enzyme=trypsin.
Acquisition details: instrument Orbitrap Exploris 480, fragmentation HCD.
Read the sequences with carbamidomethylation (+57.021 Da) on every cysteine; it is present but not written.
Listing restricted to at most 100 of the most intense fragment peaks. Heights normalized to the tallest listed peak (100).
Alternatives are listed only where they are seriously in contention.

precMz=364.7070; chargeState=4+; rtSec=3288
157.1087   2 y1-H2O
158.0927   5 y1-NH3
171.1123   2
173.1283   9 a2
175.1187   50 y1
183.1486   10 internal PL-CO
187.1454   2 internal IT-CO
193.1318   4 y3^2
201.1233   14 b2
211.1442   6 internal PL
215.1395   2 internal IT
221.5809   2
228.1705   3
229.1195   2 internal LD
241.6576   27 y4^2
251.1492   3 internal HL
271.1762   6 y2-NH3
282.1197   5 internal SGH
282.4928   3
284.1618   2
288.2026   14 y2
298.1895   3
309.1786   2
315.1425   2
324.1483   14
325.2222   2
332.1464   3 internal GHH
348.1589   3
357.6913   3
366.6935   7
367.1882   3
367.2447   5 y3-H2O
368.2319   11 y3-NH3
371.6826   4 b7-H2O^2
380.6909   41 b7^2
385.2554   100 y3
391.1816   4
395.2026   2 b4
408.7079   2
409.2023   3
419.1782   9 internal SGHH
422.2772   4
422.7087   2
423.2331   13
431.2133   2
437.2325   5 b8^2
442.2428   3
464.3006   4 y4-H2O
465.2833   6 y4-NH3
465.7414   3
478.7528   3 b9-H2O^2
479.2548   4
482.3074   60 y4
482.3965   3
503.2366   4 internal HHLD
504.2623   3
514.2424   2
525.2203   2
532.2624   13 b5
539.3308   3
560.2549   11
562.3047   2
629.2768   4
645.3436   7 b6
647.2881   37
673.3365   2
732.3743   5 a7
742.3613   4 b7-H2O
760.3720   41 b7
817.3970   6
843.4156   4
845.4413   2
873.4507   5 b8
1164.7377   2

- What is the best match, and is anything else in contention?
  {"ISGHHLDITPPLR": "secure"}